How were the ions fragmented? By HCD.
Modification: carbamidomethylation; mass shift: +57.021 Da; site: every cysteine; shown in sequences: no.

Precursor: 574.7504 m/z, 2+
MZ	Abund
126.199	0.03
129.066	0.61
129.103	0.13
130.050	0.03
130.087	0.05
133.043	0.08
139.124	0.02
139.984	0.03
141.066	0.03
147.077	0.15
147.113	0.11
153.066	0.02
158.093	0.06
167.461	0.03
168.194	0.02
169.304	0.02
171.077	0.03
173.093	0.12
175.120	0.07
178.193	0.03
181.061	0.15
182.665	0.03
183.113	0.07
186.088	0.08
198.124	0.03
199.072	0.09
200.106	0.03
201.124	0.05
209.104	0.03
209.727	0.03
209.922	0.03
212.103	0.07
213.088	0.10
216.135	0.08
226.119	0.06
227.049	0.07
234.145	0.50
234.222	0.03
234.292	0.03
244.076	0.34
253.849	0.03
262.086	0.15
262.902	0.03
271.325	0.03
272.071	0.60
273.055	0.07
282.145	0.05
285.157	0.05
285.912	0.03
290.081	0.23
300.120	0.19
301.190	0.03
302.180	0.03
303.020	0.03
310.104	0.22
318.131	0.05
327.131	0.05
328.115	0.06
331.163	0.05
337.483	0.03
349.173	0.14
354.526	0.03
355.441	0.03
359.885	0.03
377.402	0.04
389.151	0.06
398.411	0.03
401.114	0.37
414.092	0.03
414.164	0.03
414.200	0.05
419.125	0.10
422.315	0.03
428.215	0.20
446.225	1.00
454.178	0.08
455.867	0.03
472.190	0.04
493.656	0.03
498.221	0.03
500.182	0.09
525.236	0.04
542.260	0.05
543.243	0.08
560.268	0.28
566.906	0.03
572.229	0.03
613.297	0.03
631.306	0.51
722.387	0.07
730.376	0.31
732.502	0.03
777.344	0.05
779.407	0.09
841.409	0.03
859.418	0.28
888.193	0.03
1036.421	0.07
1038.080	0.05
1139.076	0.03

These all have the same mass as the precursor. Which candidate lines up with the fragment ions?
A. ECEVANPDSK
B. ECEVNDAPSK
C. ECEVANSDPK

The answer is A.

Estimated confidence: secure, 99%
What each peak is: 446.225 -> y4, 272.071 -> b2-H2O, 631.306 -> y6, 234.145 -> y2, 401.114 -> b3-H2O, 730.376 -> y7, 859.418 -> y8, 560.268 -> y5, 290.081 -> b2, 428.215 -> y4-H2O, 300.120 -> int(PDS), 262.086 -> a2, 349.173 -> y3, 129.103 -> y1-H2O, 147.113 -> y1, 213.088 -> int(PD), 419.125 -> b3, 500.182 -> b4-H2O, 216.135 -> y2-H2O, 186.088 -> int(AN), 543.243 -> y5-NH3, 133.043 -> C(cam) immonium, 212.103 -> int(NP), 389.151 -> int(CEV), 158.093 -> int(AN-CO), 327.131 -> int(NPD), 130.087 -> y1-NH3, 414.200 -> int(EVAN), 542.260 -> y5-H2O, 285.157 -> int(VAN), 331.163 -> y3-H2O, 841.409 -> y8-H2O, 414.164 -> int(NPDS), 613.297 -> y6-H2O